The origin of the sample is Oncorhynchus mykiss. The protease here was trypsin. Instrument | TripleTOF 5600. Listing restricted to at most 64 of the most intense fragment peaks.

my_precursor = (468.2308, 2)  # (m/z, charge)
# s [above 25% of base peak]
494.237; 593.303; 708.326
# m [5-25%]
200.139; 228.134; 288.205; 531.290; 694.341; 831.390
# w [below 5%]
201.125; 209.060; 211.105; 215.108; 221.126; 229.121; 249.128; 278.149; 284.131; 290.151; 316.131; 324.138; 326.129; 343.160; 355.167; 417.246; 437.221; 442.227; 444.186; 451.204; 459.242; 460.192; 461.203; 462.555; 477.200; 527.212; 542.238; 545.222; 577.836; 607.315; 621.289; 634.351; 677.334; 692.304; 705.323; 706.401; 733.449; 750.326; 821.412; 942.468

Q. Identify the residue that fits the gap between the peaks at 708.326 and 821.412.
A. Observed difference: 113.086. Matching residue: leucine or isoleucine (L/I). Residue mass: 113.084.

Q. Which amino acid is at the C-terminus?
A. Arginine, symbol R.

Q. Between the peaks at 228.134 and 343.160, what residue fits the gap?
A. The observed gap, 115.026, agrees with the residue mass of aspartate (D), 115.027.

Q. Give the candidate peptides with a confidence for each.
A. NLDVGFDR
Estimated confidence: firm
Next best: none

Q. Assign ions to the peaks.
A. 290.151 y(2); 437.221 y(3); 494.237 y(4); 593.303 y(5); 708.326 y(6); 821.412 y(7); 228.134 b(2); 343.160 b(3); 442.227 b(4); 477.200 y(4)-NH3; 211.105 b(2)-NH3; 326.129 b(3)-NH3; 200.139 a(2)

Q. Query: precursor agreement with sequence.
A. -4.1 ppm, based on a calculated m/z of 468.2327.

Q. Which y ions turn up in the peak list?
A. y2, y3, y4, y5, y6 and y7.

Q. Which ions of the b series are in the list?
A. b2, b3 and b4.

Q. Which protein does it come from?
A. Spectrin, beta, non-erythrocytic 5 (A0A8C7TQQ7), residues 1842 to 1849 (other genes whose proteins hold it: 1).